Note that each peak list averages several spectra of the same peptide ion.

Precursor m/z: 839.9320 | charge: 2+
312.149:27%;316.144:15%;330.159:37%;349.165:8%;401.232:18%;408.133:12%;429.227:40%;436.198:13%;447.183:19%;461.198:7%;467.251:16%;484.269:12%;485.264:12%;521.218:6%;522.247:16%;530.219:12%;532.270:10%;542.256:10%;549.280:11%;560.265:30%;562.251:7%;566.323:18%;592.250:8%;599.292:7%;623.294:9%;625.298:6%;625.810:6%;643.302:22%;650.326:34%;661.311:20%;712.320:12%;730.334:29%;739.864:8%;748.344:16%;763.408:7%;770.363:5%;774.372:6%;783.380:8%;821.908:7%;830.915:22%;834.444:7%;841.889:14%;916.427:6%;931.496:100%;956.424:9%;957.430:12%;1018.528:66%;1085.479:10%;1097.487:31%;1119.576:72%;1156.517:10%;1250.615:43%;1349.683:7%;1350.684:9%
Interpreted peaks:
349.17 → y3 +SDK
436.20 → y4 +S
549.28 → y5 +L
650.33 → y6 +T
763.41 → y7 +I
834.44 → y8 +A
931.50 → y9 +P
1018.53 → y10 +S
1119.58 → y11 +T
1250.62 → y12 +M
625.81 → y12 2+
1349.68 → y13 +V
739.86 → y14 2+ +E
783.38 → y15 2+ +S
330.16 → b3 +ISE
429.23 → b4 +V
560.27 → b5 +M
661.31 → b6 +T
748.34 → b7 +S
916.43 → b9 +PA
774.37 → y15-H2O 2+
312.15 → b3-H2O
542.26 → b5-H2O
643.30 → b6-H2O
730.33 → b7-H2O
401.23 → a4
532.27 → a5
830.92 → precursor-H2O 2+
316.14 → int(SEV)
447.18 → int(SEVM)
461.20 → int(EVMT)
1350.68 → y13 iso1
Sequences that fit:
1) ISEVMTSPAITLSSDK | 0.99
Chemical formula: C71H123N17O27S; Backbone bonds with an ion: 13 of 15

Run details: Sample origin: Zea mays. Dissociation method: CID.